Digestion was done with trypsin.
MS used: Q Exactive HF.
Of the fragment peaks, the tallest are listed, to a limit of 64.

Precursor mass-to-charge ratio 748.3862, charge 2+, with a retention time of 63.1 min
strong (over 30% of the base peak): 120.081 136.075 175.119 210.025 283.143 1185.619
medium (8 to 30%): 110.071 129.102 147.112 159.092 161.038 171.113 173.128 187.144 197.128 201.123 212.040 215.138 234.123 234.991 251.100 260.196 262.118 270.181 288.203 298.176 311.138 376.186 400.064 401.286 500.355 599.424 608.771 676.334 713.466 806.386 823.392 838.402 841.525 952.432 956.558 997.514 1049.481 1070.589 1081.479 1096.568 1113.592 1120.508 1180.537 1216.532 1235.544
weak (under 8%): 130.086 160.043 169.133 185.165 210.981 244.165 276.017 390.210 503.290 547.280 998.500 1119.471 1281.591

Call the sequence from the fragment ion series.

Precursor m/z 748.3862 at 2+ works out to 1494.758 Da neutral mass.

y series | from C-terminus | start H2O + H+ (19.018):
y1 175.119: +156.101 = R
y2 288.203: +113.084 = L/I
y3 401.286: +113.083 = L/I
y4 500.355: +99.069 = V
y5 599.424: +99.069 = V
y6 713.466: +114.042 = N
y7 841.525: +128.059 = Q
y8 956.558: +115.033 = D
y9 1070.589: +114.031 = N
y10 1185.619: +115.030 = D
Last y -> MH+ (whole peptide): 310.15 = maybe F + Y; order not shown

Result: <gap 310.15>DNDQNVVLLR, incomplete where a mass is shown. Read L as L or I.

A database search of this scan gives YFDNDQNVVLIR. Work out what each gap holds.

Gap 310.15 -> YF (310.132)
The whole peptide comes to 1494.747 Da, against 1494.758 measured.

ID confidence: strong, 90%
Peak labels: imm Y = 136.075, a(2) = 283.143, imm F = 120.081, y(1) = 175.119, y(10) = 1185.619, y(3) = 401.286, y(4) = 500.355, y(9) = 1070.589, y(6) = 713.466, y(7) = 841.525, y(2) = 288.203, y(8) = 956.558, y(5) = 599.424, b(2) = 311.138
Probably co-isolated: LTTVEEFEEATAR [z=2] - b(2) = 215.138, y(5) = 547.280, y(7) = 823.392, y(8) = 952.432, y(9) = 1081.479, y(11) = 1281.591